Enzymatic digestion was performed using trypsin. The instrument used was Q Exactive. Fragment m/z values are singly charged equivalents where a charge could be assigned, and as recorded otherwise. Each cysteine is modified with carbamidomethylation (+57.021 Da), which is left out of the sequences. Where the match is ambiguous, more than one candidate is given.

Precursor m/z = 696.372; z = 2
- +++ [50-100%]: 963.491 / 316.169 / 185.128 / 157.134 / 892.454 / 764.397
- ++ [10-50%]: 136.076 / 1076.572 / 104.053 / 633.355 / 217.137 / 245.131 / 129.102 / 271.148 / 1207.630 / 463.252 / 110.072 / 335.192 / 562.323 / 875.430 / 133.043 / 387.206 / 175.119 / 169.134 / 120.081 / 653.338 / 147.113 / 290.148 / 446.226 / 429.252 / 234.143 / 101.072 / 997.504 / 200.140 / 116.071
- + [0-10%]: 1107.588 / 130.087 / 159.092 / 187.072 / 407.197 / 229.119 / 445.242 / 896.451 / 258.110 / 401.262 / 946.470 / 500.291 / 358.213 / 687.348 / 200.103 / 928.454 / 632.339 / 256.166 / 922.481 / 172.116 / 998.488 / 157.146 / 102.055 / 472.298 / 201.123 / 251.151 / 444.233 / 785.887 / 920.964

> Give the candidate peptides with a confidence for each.
#1 AIMLAQMAVQTSK (confidence 0.99)

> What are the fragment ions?
147.113 y1
234.143 y2
335.192 y3
463.252 y4
562.323 y5
633.355 y6
764.397 y7
892.454 y8
963.491 y9
1076.572 y10
1207.630 y11
185.128 b2
316.169 b3
429.252 b4
500.291 b5
129.102 y1-H2O
130.087 y1-NH3
445.242 y4-H2O
446.226 y4-NH3
875.430 y8-NH3
946.470 y9-NH3
157.134 a2
472.298 a5
200.103 int. AQ
217.137 int. IM-CO
245.131 int. IM
358.213 int. IML
101.072 Q immonium
104.053 M immonium

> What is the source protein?
Vesicle-fusing ATPase (NEMVEDRAFT_v1g171134, A7SJ74), residues 709 to 721.

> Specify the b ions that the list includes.
b2, b3, b4 and b5.